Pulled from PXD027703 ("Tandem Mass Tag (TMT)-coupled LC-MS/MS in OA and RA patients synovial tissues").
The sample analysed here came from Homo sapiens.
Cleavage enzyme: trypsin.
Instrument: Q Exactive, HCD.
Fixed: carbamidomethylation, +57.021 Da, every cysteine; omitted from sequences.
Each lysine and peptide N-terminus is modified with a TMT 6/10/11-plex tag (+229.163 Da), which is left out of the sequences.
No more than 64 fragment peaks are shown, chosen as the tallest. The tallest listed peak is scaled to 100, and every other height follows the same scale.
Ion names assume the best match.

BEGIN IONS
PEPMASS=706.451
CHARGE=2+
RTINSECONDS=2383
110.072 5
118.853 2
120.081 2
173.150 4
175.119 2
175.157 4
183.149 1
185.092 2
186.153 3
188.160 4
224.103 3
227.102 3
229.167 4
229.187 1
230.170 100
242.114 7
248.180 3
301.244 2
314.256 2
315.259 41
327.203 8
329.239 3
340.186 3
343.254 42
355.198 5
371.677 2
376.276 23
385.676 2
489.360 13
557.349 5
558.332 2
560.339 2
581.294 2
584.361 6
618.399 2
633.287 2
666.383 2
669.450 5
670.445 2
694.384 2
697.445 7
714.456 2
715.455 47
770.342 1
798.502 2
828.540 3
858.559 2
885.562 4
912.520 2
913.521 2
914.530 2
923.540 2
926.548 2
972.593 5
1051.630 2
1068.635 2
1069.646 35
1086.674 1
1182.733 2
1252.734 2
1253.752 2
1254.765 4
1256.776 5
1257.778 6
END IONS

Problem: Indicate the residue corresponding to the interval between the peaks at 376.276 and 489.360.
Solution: Delta = 113.084; match: leucine or isoleucine (L/I) (residue mass 113.084).

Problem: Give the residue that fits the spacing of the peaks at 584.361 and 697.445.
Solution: The match is leucine or isoleucine (L/I): gap 113.084, residue mass 113.084.

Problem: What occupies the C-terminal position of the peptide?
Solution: That is lysine (K).

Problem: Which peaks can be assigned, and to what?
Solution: 376.276 = y1 | 489.360 = y2 | 618.399 = y3 | 715.455 = y4 | 828.540 = y5 | 885.562 = y6 | 972.593 = y7 | 1069.646 = y8 | 343.254 = b1 | 584.361 = b4 | 697.445 = b5 | 923.540 = b7 | 1051.630 = y8-18 | 315.259 = a1 | 669.450 = a5 | 185.092 = internal PS | 224.103 = internal PSG-18 | 227.102 = internal PE | 242.114 = internal PSG | 340.186 = internal LPE | 355.198 = internal PSGL | 581.294 = internal PSGLPE | 230.170 = cleaved tag

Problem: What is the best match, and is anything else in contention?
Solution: IPSGLPELK
Assignment confidence: 0.99
Could also be: none

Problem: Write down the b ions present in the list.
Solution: b1, b4, b5 and b7.

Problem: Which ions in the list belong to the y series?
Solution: y1, y2, y3, y4, y5, y6, y7 and y8.

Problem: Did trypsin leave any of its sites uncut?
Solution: Zero missed sites.